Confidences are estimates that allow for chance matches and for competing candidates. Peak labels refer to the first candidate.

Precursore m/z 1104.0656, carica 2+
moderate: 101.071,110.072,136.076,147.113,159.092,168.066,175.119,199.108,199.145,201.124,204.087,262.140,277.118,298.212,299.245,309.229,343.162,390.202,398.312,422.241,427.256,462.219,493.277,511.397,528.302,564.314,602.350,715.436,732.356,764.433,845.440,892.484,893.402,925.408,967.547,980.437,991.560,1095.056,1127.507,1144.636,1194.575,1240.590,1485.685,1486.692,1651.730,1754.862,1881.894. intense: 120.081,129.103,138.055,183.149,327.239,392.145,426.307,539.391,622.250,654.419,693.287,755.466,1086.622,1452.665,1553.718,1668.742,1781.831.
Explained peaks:
- 120.081: imm(F)
- 129.103: y1-H2O
- 147.113: y1
- 199.108: int. TP
- 199.145: int. VV
- 201.124: int. SI
- 262.140: y2
- 298.212: int. VVV
- 299.245: a3
- 309.229: b3-H2O
- 327.239: b3
- 398.312: a4
- 426.307: b4
- 427.256: int. VVID
- 462.219: y4
- 511.397: a5
- 539.391: b5
- 622.250: y5
- 654.419: b6
- 693.287: y6
- 755.466: b7
- 893.402: y8
- 967.547: b9
- 980.437: y9
- 1095.056: precursor-H2O(2+)
- 1127.507: y10
- 1240.590: y11
- 1452.665: y13
- 1553.718: y14
- 1651.730: y15-NH3
- 1668.742: y15
- 1781.831: y16
Best hit: KVVVIDTPDLFSSIAC[Carbamidomethyl]AEDK (confidence 0.99)
PTMs: carbamidomethylation on C16
Molecular formula: C97H159N23O33S
Source protein: GTPase IMAP family member 8 (GIMAP8, Q8ND71)
Location: 60-79
Observed mass: 2206.117 Da
Stretches of unproven order: K1-V3, P8-D9, S13-I14, A17-E18

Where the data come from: The specimen is from Homo sapiens. The protease used was trypsin. Fragmented using HCD.